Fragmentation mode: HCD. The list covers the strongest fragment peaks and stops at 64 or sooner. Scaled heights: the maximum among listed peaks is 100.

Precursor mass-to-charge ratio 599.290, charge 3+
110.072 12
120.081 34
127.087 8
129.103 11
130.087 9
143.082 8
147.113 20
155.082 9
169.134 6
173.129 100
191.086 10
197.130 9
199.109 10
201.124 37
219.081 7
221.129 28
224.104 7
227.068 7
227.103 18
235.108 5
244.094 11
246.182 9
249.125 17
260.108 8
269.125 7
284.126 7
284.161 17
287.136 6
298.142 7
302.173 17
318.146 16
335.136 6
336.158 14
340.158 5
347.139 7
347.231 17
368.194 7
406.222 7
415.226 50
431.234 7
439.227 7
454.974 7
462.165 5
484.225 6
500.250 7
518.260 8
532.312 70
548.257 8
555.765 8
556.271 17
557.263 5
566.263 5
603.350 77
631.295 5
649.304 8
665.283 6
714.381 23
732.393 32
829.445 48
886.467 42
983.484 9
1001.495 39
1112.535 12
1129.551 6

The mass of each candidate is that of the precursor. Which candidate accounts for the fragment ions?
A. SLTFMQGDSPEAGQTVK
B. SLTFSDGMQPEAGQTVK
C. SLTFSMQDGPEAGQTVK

Candidate C.

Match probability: 0.99
Fragment ions:
120.081: imm F
127.087: GP-CO internal
129.103: y1-H2O
130.087: y1-NH3
147.113: y1
155.082: GP internal
173.129: a2
191.086: SM-CO internal
199.109: PE-CO internal
201.124: b2
219.081: SM internal
221.129: TF-CO internal
227.103: PE internal
235.108: FS internal
244.094: QD internal
246.182: y2
249.125: TF internal
260.108: MQ internal
269.125: GQT-H2O internal
284.126: GPE internal
284.161: b3-H2O
287.136: GQT internal
298.142: PEA internal
302.173: b3
318.146: TFS-H2O internal
336.158: TFS internal
347.139: SMQ internal
347.231: y3
406.222: y8-H2O++
415.226: y8++
431.234: b4-H2O
462.165: SMQD internal
518.260: b5-H2O
532.312: y5
556.271: y11-H2O++
603.350: y6
649.304: b6-H2O
714.381: y7-H2O
732.393: y7
829.445: y8
886.467: y9
983.484: y10-H2O
1001.495: y10
1112.535: y11-NH3
1129.551: y11